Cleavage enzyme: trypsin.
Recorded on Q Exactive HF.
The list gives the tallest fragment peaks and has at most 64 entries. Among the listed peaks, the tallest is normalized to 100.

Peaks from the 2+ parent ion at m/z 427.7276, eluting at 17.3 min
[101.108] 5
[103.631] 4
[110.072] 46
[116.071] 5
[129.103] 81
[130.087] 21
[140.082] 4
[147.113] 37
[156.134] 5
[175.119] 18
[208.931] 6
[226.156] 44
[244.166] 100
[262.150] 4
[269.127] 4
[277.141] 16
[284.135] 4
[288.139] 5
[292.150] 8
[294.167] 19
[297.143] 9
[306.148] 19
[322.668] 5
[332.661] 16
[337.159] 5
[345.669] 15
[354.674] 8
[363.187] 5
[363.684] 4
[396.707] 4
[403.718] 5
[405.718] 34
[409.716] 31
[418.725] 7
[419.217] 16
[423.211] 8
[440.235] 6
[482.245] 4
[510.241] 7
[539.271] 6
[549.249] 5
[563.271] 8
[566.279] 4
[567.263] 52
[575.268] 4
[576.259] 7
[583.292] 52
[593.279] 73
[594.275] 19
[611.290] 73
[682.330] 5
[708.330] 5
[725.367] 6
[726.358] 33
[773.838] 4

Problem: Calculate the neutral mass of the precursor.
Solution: That works out to 853.441 Da: (m/z − 1.00728) × 2.

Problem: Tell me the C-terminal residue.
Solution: Lysine, i.e. K.

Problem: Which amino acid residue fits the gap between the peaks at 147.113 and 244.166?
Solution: The gap comes to 97.053. The residue that fits is proline (P), residue mass 97.053.

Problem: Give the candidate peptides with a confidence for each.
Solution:
  HRESTPK: strong, 90%

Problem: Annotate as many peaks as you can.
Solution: {"244.166": "y2+", "129.103": "y1-H2O+", "593.279": "b5-H2O+", "611.290": "b5+", "583.292": "a5+", "110.072": "H immonium", "226.156": "y2-H2O+", "147.113": "y1+", "130.087": "y1-NH3+", "306.148": "b5++", "294.167": "b2+", "419.217": "parent-NH3++", "277.141": "b2-NH3+", "345.669": "b6-H2O++", "297.143": "b5-H2O++", "354.674": "b6++", "423.211": "b3+", "418.725": "parent-H2O++", "510.241": "b4+", "101.108": "K immonium", "482.245": "a4+"}

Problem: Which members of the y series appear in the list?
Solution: y1 and y2.